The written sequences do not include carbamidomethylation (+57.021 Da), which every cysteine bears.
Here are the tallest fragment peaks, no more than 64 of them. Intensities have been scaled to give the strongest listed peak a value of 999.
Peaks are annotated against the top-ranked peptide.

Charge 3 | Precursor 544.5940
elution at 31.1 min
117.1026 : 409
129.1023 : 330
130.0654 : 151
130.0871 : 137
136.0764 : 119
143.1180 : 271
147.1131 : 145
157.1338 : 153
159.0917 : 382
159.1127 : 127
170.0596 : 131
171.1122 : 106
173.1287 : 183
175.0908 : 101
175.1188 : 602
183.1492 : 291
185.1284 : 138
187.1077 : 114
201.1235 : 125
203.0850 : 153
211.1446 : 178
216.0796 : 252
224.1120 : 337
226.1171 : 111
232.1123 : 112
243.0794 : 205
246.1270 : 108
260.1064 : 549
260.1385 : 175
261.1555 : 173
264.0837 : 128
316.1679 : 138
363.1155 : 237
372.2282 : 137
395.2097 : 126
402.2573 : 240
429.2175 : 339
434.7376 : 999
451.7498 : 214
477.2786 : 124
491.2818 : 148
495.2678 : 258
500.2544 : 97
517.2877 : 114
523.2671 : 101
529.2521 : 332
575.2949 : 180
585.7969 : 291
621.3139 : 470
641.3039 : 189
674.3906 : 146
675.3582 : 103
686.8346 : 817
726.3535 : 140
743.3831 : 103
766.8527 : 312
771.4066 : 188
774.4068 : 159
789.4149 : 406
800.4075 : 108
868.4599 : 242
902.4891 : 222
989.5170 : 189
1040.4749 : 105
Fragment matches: 686.83 is y12++; 175.12 is y1; 260.11 is b2; 621.31 is y11++; 429.22 is y7++; 529.25 is y9++; 766.85 is y13++; 585.80 is y10++; 402.26 is y3; 363.12 is CMA internal; 726.35 is y6-NH3; 316.17 is MAI internal; 517.29 is y4; 232.11 is a2; 1040.47 is y9-NH3; 743.38 is y6; 500.25 is y4-NH3
Possible sequences:
- VCMAIAENPEDARR, probability 0.99
Mods: only the fixed ones; Elemental formula: C65H110N22O23S2; Precursor error: +2.8 ppm

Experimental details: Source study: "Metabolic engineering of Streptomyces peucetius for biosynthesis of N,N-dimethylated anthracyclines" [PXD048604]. Origin (species): Streptomyces peucetius subsp. caesius. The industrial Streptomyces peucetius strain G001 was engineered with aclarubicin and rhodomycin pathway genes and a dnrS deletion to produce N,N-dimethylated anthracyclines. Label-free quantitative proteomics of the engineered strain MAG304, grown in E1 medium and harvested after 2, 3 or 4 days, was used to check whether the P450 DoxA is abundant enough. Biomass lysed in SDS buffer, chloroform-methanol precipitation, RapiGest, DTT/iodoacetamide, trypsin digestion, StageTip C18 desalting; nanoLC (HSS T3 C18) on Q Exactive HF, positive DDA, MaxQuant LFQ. The digesting enzyme was trypsin. MS/MS on Q Exactive HF, fragmentation by HCD.